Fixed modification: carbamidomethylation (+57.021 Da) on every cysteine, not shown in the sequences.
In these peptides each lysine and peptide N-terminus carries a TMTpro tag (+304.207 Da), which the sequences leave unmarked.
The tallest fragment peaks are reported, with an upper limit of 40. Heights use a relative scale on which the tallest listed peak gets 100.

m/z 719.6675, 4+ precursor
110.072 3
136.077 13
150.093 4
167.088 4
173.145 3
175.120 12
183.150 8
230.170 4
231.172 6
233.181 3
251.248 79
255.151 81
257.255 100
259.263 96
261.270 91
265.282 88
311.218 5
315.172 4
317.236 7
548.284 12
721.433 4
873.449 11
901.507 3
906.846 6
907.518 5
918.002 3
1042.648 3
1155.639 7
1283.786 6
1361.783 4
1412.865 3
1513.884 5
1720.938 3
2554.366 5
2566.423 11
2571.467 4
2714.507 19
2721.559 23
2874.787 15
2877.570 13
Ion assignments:
175.120 y1
548.284 y4
873.449 y7
1720.938 y12
1042.648 b4
1283.786 b6
1412.865 b7
1513.884 b8
2571.467 b15-NH3
136.077 Imm-Y
Leading candidate: KAAYLQETGKPLDEMLR [strong, 90%]
Modified residues: only the fixed ones | Error: -1.7 ppm | Share of listed intensity explained: 9% | Neutral mass: 2874.641 Da | Order taken from the database: K1-Y4, G9-K10, P11-D13, E14-L16

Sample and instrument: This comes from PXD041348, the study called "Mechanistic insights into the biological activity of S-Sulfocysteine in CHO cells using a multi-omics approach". Sample species: Cricetulus griseus. The study examines how S-sulfocysteine, a cysteine derivative used in feeds, is taken up and metabolized by antibody-producing CHO-K1 GS cells during a fed-batch process. Cells fed cysteine or S-sulfocysteine were sampled over culture days for metabolomics and TMT-based proteomics. These runs are high-pH fractions of one TMT-multiplexed day-10 proteome sample. Conditions of this sample: run type: fraction series; strain: CHO-K1 GS; material: cells; extract: tryptic peptides, high pH reversed-phase fraction; fraction: fraction 4. Enzyme used for proteolysis: trypsin. Instrument = timsTOF Pro.